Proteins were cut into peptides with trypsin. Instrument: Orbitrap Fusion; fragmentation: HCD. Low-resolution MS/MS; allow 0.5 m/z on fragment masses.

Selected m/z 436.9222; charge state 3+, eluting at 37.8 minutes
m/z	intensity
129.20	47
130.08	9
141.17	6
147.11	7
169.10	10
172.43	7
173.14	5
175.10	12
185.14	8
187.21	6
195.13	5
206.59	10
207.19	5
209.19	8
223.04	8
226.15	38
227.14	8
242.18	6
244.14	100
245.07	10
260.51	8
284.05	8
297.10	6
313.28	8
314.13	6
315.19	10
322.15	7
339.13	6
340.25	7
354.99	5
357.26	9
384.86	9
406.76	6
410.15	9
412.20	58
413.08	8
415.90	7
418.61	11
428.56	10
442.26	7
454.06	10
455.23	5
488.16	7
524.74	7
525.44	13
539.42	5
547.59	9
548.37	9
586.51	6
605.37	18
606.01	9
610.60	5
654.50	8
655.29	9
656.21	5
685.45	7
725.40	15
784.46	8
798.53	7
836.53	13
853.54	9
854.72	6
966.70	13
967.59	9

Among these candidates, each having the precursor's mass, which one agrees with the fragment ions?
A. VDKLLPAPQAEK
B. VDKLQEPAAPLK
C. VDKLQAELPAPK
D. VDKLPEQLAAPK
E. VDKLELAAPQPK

C, sequence VDKLQAELPAPK.

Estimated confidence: near certain
Assigned peaks: y1-H2O at 129.20; y1 at 147.11; a2 at 187.21; y4^2+ at 206.59; y2-H2O at 226.15; y2 at 244.14; y3 at 315.19; y4 at 412.20; y4 isotope at 413.08; y5 at 525.44; y11^2+ at 605.37; y6 at 654.50; b6 at 655.29; y7 at 725.40; b7 at 784.46; y8 at 853.54; y8 isotope at 854.72; y9 at 966.70; y9 isotope at 967.59